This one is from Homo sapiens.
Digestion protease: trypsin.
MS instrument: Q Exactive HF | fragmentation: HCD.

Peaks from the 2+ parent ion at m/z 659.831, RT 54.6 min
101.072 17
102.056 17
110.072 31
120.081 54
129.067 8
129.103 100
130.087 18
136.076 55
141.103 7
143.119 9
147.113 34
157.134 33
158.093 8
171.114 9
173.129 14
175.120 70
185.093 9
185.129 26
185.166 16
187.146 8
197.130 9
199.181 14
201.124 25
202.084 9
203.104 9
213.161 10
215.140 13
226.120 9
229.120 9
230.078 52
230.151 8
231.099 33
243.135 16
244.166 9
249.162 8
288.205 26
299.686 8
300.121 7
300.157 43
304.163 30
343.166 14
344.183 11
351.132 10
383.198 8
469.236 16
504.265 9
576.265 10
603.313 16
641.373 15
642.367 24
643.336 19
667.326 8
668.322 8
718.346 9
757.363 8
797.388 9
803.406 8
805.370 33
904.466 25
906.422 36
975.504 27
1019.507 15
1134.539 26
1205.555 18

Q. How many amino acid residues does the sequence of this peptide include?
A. The peptide has 12 residues.

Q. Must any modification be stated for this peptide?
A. No.

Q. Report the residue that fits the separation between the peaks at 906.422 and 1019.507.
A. The separation is 113.085, consistent with leucine or isoleucine (L/I) at residue mass 113.084.

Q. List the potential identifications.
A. IADLTSDLADER (99%)

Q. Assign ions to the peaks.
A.
175.120 y1
304.163 y2
603.313 y5
718.346 y6
805.370 y7
906.422 y8
1019.507 y9
1134.539 y10
185.129 b2
300.157 b3
158.093 y1-NH3
157.134 a2
102.056 immonium E

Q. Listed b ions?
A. b2 and b3.

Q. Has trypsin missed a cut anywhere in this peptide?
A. Count: 0.

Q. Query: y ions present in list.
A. y1, y2, y5, y6, y7, y8, y9 and y10.

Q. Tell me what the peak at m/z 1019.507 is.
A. The identity of the m/z 1019.507 peak is y9: the last 9 residues (LTSDLADER), charge 1+.